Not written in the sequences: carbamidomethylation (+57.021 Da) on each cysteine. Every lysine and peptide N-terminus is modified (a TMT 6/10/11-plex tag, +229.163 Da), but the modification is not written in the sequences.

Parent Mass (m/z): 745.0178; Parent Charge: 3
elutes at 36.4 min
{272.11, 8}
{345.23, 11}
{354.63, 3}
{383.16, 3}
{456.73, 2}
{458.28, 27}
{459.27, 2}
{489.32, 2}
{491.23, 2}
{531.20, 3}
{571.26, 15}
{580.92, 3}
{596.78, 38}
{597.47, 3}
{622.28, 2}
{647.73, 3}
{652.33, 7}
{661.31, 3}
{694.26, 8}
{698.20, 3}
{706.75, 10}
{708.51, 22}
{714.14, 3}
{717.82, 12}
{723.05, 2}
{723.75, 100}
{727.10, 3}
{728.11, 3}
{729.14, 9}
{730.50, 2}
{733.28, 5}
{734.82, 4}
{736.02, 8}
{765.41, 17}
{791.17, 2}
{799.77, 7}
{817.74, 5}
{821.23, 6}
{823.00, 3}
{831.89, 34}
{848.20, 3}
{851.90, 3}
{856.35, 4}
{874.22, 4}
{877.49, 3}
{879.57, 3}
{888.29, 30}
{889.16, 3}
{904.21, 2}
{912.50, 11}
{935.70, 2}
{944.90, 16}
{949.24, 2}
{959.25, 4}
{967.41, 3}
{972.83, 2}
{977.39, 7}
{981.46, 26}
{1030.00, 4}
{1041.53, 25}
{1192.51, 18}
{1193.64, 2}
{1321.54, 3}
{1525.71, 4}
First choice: N(deam)GEYAM(ox)EPNCLHIWPR
ID confidence: near certain
Alternative assignments: -
Formula: C95[13C]4H146N25[15N]O29S2; Precursor error: +0.9 ppm; Intensity explained: 59%; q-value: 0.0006; Species: Mus musculus; Neutral mass: 2232.032 Da; Order taken from the database: G2-E3, P8-N9
Interpreted peaks: 272.11 (y2) | 345.23 (b1) | 458.28 (y3) | 459.27 (y3 M+1) | 491.23 (y7^2) | 531.20 (b3) | 571.26 (y4) | 596.78 (y9^2) | 661.31 (y10^2) | 694.26 (b4) | 706.75 (b10^2) | 708.51 (y5) | 734.82 (y11^2) | 765.41 (b5) | 831.89 (b12^2) | 851.90 (y13^2) | 888.29 (b13^2) | 912.50 (b6) | 944.90 (y15^2) | 981.46 (y7) | 1030.00 (b15^2) | 1041.53 (b7) | 1192.51 (y9) | 1193.64 (y9 M+1) | 1321.54 (y10) | 1525.71 (b11)

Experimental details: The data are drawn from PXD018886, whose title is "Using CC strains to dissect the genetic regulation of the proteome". The sample comes from Mus musculus. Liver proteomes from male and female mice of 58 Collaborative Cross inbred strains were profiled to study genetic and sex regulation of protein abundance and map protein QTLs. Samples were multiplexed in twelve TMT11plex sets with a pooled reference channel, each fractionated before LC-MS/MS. Sample conditions: material: liver; strain: Collaborative Cross inbred strains (mixed); mixed: 10 Collaborative Cross mice of both sexes plus pooled reference channel. Digestion enzyme: trypsin. Which instrument and fragmentation? Orbitrap Fusion Lumos and CID. The fragment scans are low resolution (about ±0.5 m/z).